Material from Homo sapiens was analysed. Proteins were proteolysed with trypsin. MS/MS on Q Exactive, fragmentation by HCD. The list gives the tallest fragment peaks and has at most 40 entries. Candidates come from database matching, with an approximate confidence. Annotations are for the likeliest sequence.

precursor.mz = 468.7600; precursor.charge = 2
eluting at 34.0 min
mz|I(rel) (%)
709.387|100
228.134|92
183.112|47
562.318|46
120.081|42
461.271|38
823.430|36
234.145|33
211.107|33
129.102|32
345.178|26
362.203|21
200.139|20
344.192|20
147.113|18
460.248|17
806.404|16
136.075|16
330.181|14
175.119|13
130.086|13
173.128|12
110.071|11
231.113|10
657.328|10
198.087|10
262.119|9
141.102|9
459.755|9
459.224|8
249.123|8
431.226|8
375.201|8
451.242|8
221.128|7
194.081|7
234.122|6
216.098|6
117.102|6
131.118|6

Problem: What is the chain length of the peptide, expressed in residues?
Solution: Residues: 8.

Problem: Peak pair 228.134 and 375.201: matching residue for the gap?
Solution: A gap of 147.067 fits phenylalanine (F), residue mass 147.068.

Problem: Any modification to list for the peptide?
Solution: No modification to report.

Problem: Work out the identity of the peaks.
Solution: {"y1": 147.113, "y2": 234.145, "y3": 362.203, "y4": 461.271, "y5": 562.318, "y6": 709.387, "y7": 823.430, "b2": 228.134, "b3": 375.201, "y1-H2O": 129.102, "y1-NH3": 130.086, "y3-H2O": 344.192, "y3-NH3": 345.178, "y7-NH3": 806.404, "b2-NH3": 211.107, "b4-NH3": 459.224, "a2": 200.139, "precursor-H2O++": 459.755, "precursor-NH3++": 460.248, "internal-QS-H2O": 198.087, "internal-QS": 216.098, "internal-FT-CO": 221.128, "internal-FT-H2O": 231.113, "internal-NF-CO": 234.122, "internal-FT": 249.123, "internal-NF": 262.119, "F immonium": 120.081}

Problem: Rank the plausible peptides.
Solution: LNFTVQSK (prob. 0.99)

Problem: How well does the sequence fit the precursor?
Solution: Compared with the calculated m/z (468.7611), the error amounts to -2.3 ppm.